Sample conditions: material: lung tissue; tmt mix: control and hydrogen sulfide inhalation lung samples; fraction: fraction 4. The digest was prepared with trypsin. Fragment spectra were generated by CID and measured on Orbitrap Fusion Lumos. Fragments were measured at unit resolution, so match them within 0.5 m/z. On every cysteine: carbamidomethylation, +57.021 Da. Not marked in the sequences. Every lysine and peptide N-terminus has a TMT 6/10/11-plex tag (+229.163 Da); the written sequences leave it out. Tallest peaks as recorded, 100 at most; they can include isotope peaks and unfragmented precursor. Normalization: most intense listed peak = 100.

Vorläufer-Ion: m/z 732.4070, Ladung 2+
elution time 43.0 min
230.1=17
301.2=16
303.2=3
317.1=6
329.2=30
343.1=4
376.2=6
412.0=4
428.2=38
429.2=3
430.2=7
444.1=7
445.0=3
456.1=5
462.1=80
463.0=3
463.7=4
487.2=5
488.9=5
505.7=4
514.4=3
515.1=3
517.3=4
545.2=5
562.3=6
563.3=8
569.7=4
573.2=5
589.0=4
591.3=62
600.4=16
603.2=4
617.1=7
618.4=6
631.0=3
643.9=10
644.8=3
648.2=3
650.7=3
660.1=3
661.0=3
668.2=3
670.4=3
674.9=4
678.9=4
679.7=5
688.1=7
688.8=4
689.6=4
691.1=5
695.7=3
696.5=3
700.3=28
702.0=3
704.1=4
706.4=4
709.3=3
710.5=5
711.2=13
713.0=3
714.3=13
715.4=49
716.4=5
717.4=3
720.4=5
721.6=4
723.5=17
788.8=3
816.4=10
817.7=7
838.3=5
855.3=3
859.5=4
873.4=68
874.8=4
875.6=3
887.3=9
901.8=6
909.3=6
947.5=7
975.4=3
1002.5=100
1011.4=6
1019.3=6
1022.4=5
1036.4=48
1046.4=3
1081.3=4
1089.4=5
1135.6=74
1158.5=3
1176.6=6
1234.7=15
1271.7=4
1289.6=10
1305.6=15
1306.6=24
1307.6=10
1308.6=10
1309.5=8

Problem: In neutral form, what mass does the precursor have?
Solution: M = (m/z − 1.00728) × 2 = 1462.799 Da.

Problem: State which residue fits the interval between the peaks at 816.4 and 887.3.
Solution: The spacing comes out at 70.9. That corresponds to alanine (A), residue mass 71.0.

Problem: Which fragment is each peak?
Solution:
y4	462.1
y6	648.2
y8	873.4
y9	1036.4
y10	1135.6
b1	329.2
b2	428.2
b3	591.3
b5	816.4
b6	887.3
b7	1002.5
b9	1176.6
b10	1289.6
y4-18	444.1
y8-18	855.3
b3-18	573.2
b9-18	1158.5
b10-18	1271.7
a1	301.2
a3	563.3
parent-18^2+	723.5
b2 isotope	429.2
y4 isotope	463.0

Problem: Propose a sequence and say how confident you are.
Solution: VVYPQADSSLR (99%)

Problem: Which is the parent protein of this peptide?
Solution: Nuclear pore complex protein Nup133 (NUP133, A0A5G2QBV2), residues 797 to 807 (shared; other genes: 14).

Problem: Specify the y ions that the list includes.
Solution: y4, y6, y8, y9 and y10.

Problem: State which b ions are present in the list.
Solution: b1, b2, b3, b5, b6, b7, b9 and b10.